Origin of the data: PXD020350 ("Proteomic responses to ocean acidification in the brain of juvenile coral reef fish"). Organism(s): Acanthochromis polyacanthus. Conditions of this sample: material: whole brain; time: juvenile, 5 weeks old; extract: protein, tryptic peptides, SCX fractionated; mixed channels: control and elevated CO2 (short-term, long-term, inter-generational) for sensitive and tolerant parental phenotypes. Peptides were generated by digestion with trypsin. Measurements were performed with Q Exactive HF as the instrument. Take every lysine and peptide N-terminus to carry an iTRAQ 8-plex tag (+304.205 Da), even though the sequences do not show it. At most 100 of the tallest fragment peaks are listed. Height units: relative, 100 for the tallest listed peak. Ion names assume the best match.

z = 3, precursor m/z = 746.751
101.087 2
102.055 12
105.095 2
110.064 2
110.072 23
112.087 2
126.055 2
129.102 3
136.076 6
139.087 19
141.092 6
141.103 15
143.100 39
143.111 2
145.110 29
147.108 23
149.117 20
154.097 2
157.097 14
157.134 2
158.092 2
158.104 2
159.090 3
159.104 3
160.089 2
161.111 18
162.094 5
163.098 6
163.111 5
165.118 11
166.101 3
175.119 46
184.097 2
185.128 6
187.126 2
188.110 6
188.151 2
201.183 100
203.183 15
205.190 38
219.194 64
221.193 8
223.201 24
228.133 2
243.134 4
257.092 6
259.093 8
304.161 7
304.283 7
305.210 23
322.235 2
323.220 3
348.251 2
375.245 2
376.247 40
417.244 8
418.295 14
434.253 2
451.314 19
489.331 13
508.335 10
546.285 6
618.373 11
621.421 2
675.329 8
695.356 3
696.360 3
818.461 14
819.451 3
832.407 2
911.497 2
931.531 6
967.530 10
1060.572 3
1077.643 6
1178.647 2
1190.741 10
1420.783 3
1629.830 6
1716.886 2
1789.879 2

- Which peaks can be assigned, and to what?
  175.119 → y1 +R
304.161 → y2 +E
417.244 → y3 +L
546.285 → y4 +E
675.329 → y5 +E
1178.647 → y7 +AK
1420.783 → y9 +LE
376.247 → b1 +A
489.331 → b2 +L
618.373 → b3 +E
818.461 → b5 +EA
931.531 → b6 +L
1060.572 → b7 +E
911.497 → b11++
158.092 → y1-NH3
348.251 → a1
102.055 → immonium E
112.087 → immonium R-NH3
305.210 → intact tag

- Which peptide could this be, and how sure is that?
  ALEEALEAKEELER - secure

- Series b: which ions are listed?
  b1, b2, b3, b5, b6, b7 and b11.